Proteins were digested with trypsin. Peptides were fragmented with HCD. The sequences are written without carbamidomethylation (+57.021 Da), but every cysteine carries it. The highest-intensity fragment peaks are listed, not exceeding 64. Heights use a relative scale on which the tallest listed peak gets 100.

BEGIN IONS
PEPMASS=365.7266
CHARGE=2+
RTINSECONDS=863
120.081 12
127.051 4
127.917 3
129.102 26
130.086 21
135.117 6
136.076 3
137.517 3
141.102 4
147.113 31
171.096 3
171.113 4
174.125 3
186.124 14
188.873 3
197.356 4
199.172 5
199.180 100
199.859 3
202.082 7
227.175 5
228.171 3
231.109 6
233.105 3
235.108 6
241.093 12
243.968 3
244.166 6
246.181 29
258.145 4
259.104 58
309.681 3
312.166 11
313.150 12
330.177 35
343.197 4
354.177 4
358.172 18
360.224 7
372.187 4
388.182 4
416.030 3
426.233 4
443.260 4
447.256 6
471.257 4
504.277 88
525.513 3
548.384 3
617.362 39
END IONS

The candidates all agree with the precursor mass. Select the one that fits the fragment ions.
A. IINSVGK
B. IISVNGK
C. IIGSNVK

Chosen: C (IIGSNVK).

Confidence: high
Identified fragments: y1-H2O 129.102, y1-NH3 130.086, y1 147.113, IG internal 171.113, a2 199.180, SN internal 202.082, b2 227.175, y2-H2O 228.171, GSN-H2O internal 241.093, y2 246.181, IGS internal 258.145, GSN internal 259.104, y3-NH3 343.197, GSNV internal 358.172, y3 360.224, IGSN internal 372.187, y4 447.256, y5 504.277, y6 617.362